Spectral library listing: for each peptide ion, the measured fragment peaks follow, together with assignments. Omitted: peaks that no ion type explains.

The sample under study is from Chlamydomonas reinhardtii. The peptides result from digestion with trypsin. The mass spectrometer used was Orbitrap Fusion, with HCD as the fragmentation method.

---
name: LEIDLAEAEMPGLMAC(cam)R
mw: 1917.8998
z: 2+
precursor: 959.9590
masses: [185.128, 215.139, 243.134, 300.155, 314.171, 342.202, 356.217, 358.160, 406.187, 413.239, 443.249, 471.245, 537.228, 655.365, 804.385, 935.425, 984.485, 1064.467, 1135.504, 1264.548, 1335.584]
heights: [59, 171, 430, 70, 56, 83, 80, 122, 101, 60, 71, 185, 111, 97, 1000, 261, 83, 327, 368, 389, 219]
assignment: ["internal-LA", "a(2)", "b(2)", "internal-DLA", "internal-LAE", "internal-IDL", "b(3)", "internal-EID", "y(3)", "internal-IDLA", "a(4)", "b(4)", "y(4)", "b(6)", "y(7)", "y(8)", "b(9)", "y(9)", "y(10)", "y(11)", "y(12)"]
Confidence: 0.99

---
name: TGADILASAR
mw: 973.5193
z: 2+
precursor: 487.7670
masses: [131.082, 159.076, 230.113, 333.188, 345.140, 404.225, 517.309, 630.393, 745.421, 816.457, 873.478]
heights: [124, 372, 265, 143, 541, 562, 1000, 500, 486, 293, 180]
assignment: ["a(2)", "b(2)", "b(3)", "y(3)", "b(4)", "y(4)", "y(5)", "y(6)", "y(7)", "y(8)", "y(9)"]
Confidence: 0.99

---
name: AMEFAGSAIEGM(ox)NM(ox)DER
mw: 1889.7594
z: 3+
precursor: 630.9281
masses: [175.090, 175.119, 203.085, 287.135, 304.161, 332.127, 680.266, 706.794, 820.325, 884.323, 949.371, 1013.366, 1197.479]
heights: [1000, 474, 495, 247, 498, 680, 345, 284, 629, 914, 549, 510, 276]
assignment: ["a(2)", "y(1)", "b(2)", "y(2)-NH3", "y(2)", "b(3)", "y(5)", "y(13) 2+", "y(7)-CH4SO", "y(7)", "y(8)-CH4SO", "y(8)", "y(10)"]
Confidence: 0.99

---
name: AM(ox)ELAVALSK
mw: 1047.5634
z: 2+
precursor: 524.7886
masses: [129.102, 147.113, 155.081, 219.079, 234.145, 242.149, 284.124, 347.229, 348.122, 418.266, 457.271, 489.272, 492.789, 517.334, 588.370, 701.454, 830.498]
heights: [229, 113, 223, 372, 159, 115, 202, 152, 188, 232, 148, 120, 539, 244, 439, 248, 1000]
assignment: ["y(1)-H2O", "y(1)", "b(2)-CH4SO", "b(2)", "y(2)", "internal-AVA", "b(3)-CH4SO", "y(3)", "b(3)", "y(4)", "y(9)-CH4SO 2+", "y(9) 2+", "p-CH4SO 2+", "y(5)", "y(6)", "y(7)", "y(8)"]
Confidence: 0.99